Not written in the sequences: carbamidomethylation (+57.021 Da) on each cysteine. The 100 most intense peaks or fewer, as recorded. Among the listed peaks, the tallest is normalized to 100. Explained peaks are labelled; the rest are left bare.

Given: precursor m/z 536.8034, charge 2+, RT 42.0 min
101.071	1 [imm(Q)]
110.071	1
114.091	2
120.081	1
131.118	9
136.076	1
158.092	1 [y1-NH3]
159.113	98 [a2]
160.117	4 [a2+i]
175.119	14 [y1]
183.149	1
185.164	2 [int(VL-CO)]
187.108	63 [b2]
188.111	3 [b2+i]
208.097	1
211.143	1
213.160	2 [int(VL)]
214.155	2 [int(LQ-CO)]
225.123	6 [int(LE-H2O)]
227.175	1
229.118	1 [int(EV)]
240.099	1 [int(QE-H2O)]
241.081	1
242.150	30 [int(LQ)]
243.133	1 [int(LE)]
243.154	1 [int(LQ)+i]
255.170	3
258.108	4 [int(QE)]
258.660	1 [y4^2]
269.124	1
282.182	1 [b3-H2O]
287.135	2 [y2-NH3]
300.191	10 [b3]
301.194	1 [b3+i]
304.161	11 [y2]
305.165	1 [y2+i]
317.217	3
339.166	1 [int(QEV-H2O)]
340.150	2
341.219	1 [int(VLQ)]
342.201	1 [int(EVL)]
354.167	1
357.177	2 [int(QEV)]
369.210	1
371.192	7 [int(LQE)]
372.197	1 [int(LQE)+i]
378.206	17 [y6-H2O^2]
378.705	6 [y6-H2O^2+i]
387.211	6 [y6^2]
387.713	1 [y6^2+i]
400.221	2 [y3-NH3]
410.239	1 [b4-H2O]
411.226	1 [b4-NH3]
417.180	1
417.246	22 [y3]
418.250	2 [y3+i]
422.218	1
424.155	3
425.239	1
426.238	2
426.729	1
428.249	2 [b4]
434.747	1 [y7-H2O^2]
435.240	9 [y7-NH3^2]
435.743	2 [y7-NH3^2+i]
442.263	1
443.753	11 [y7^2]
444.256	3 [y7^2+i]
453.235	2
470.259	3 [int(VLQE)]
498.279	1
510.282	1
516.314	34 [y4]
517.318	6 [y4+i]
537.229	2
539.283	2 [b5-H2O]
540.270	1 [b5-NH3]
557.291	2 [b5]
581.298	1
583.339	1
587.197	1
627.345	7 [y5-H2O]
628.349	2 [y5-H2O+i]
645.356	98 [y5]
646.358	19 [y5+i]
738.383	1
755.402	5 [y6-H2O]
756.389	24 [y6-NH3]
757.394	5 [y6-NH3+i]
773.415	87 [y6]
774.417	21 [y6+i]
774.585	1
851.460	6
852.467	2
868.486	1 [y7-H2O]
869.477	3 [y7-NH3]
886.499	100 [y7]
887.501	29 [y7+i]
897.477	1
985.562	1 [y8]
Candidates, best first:
* SVLQEVLER | 99%
Modifications: none
Error: -0.2 ppm
Matched intensity: 93%
Stretches of unproven order: none

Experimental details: Ion dissociation was performed by HCD. Origin: chemical peptide synthesis.